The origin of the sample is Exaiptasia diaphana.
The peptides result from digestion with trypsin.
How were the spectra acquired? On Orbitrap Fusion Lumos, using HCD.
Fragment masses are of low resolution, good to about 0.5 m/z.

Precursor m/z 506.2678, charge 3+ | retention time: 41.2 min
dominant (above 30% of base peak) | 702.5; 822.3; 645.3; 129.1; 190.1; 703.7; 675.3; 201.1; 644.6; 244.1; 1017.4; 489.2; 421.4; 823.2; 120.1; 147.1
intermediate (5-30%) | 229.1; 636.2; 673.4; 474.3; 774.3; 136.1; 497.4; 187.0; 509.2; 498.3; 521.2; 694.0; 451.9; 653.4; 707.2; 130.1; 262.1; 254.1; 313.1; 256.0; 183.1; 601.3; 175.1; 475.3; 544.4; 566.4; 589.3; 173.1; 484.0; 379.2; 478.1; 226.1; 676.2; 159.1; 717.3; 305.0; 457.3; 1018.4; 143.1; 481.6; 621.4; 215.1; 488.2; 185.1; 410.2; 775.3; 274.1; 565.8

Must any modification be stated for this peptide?
The answer is no.

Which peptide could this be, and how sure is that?
1. IDSAIDKVGEQVDK (99%)

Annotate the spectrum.
129.1 y1-H2O
147.1 y1
201.1 a2
229.1 b2
262.1 y2
451.9 y8++
489.2 y4
509.2 y9++
565.8 y10++
644.6 y12++
675.3 y6
676.2 y6 M+1
702.5 y13++
774.3 y7
775.3 y7 M+1
1017.4 y9
1018.4 y9 M+1

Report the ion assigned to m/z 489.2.
The peak at m/z 489.2 comes from y4, that is, the last 4 residues (QVDK), charge 1+.